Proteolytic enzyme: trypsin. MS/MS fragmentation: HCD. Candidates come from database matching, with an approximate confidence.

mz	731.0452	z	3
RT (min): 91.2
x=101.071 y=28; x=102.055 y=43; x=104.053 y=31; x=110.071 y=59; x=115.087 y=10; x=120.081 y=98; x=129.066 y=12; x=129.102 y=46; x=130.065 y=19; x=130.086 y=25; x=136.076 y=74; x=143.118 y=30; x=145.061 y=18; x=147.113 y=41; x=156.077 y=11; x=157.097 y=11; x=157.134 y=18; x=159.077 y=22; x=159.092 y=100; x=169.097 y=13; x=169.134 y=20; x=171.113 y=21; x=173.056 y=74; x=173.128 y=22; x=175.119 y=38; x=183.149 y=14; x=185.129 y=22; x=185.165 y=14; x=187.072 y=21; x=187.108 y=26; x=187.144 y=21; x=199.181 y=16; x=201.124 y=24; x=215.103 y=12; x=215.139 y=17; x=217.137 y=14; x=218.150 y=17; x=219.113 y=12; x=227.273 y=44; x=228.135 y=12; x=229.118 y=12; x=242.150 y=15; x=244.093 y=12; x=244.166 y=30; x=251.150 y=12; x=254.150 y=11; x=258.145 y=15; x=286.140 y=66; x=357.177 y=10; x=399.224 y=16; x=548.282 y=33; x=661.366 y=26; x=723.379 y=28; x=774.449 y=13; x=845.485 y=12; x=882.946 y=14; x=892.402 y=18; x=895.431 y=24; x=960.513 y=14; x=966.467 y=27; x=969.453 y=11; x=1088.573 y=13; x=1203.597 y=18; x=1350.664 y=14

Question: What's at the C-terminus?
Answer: It is lysine (K).

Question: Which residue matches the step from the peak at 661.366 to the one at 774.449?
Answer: Delta = 113.083; match: leucine or isoleucine (L/I) (residue mass 113.084).

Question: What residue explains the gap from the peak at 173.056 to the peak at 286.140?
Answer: Difference 113.084, in line with leucine or isoleucine (L/I) (residue mass 113.084).

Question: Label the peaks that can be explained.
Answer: {"y1": 147.113, "y2": 218.150, "y5": 548.282, "y6": 661.366, "y7": 774.449, "y8": 845.485, "y9": 960.513, "y11": 1088.573, "y12": 1203.597, "y13": 1350.664, "b1": 173.056, "b2": 286.140, "b3": 399.224, "y1-H2O": 129.102, "y1-NH3": 130.086, "y2-NH3": 201.124, "y14-H2O++": 723.379, "a1": 145.061, "a2": 258.145, "internal GA-CO": 101.071, "internal GA": 129.066, "internal IG-CO": 143.118, "internal AL-CO": 157.134, "internal GT": 159.077, "internal IG": 171.113, "internal AL": 185.129, "internal AD": 187.072, "internal TL-CO": 187.144, "internal TL": 215.139, "internal DGA": 244.093, "imm(E)": 102.055, "imm(F)": 120.081, "imm(W)": 159.092}

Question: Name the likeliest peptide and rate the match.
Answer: [Carbamyl]-EIIGNGTLFDGADALLGSWAK
Confidence: 90%

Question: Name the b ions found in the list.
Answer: b1, b2 and b3.

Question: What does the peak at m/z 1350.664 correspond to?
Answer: The ion y13 gives the peak at m/z 1350.664; it corresponds to the last 13 residues (FDGADALLGSWAK), charge 1+.

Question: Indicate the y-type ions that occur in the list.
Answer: y1, y2, y5, y6, y7, y8, y9, y11, y12 and y13.

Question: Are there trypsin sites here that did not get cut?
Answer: None present.